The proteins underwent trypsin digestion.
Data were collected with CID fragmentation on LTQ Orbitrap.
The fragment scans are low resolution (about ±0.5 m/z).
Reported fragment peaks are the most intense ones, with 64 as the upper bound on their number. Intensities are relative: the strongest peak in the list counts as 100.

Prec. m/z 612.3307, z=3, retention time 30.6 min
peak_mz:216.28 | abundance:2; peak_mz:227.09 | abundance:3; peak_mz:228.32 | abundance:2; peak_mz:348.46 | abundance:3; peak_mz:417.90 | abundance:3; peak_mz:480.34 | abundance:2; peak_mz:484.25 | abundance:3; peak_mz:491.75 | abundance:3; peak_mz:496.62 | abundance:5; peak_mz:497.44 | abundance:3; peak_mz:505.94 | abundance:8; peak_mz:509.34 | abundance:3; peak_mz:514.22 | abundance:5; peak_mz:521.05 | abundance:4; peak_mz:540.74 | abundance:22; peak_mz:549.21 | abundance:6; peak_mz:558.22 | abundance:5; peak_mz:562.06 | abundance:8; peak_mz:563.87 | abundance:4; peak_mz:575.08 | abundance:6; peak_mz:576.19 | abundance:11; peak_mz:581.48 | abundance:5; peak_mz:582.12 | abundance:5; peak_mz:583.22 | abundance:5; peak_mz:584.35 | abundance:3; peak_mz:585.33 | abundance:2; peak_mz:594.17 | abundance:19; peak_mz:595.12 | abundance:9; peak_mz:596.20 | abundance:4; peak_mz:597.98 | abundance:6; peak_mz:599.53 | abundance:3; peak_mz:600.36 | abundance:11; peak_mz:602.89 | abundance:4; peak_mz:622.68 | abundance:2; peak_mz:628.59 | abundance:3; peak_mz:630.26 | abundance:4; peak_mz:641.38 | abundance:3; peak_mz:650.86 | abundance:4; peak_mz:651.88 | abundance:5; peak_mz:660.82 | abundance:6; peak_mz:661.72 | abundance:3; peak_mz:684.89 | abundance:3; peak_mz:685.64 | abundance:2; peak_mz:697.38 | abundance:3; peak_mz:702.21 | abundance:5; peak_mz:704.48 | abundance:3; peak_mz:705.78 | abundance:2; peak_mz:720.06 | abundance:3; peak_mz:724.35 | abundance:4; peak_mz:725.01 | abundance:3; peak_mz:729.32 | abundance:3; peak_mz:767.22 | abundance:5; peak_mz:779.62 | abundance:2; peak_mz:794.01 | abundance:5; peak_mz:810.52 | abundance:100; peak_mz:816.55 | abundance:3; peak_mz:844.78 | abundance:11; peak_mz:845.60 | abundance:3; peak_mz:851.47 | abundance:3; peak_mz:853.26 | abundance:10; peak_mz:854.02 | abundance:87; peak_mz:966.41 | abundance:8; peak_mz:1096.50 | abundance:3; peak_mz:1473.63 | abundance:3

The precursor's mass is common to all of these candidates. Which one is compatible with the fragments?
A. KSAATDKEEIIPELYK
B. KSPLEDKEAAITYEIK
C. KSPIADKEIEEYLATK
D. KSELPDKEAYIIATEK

It is C, KSPIADKEIEEYLATK. Matched b and y ions by option: 7 for A, 7 for B, 14 for C and 6 for D.

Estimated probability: 99%
Labelled peaks: 810.52 is y14++; 854.02 is y15++; 540.74 is y14+++; 594.17 is b6-H2O; 844.78 is b15++ or y15-H2O++; 853.26 is y7; 966.41 is y8; 702.21 is b12++; 724.35 is y6; 491.75 is b9++